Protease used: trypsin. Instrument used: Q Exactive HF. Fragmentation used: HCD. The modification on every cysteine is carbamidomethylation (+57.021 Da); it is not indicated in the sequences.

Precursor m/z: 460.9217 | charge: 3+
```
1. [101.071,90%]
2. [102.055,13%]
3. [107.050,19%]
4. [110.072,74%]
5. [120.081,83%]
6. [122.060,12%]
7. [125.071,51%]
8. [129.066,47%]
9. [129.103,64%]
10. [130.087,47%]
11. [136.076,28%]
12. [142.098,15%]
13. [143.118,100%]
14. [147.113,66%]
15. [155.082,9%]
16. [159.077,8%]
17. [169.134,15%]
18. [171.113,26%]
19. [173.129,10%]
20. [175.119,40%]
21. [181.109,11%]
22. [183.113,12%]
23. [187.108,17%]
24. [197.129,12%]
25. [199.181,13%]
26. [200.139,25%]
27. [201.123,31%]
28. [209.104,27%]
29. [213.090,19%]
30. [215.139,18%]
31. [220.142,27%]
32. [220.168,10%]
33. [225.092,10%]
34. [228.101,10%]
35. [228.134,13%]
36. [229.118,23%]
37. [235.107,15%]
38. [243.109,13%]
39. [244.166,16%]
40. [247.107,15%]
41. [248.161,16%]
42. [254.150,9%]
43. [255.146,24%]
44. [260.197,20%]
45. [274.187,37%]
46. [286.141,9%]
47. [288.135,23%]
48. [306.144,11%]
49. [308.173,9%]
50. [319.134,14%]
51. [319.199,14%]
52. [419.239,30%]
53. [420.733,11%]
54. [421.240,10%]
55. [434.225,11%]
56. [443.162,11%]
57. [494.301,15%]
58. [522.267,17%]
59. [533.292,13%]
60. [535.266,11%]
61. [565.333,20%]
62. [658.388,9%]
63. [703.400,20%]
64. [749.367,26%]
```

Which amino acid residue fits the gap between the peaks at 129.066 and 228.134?
The two peaks differ by 99.068; this matches valine (V), residue mass 99.068.

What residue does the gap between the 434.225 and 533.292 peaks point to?
Observed difference: 99.067. Matching residue: valine (V). Residue mass: 99.068.

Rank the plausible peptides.
GAVELAHAVVDATK, very strong

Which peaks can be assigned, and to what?
147.113  y1 +K
248.161  y2 +T
319.199  y3 +A
434.225  y4 +D
533.292  y5 +V
703.400  y7 +AV
420.733  y8^2 +H
129.066  b2 +GA
228.134  b3 +V
129.103  y1-18
130.087  y1-17
209.104  y4-17^2
308.173  y6-17^2
101.071  a2
200.139  a3
286.141  internal-VDA
102.055  immonium E
110.072  immonium H

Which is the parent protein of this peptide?
C-1-tetrahydrofolate synthase, mitochondrial (MIS1, P09440), residues 835 to 848.

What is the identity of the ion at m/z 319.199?
Identity of m/z 319.199: y3 - the last 3 residues (ATK), charge 1+.

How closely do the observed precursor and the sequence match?
+1.7 ppm, based on a calculated m/z of 460.9209.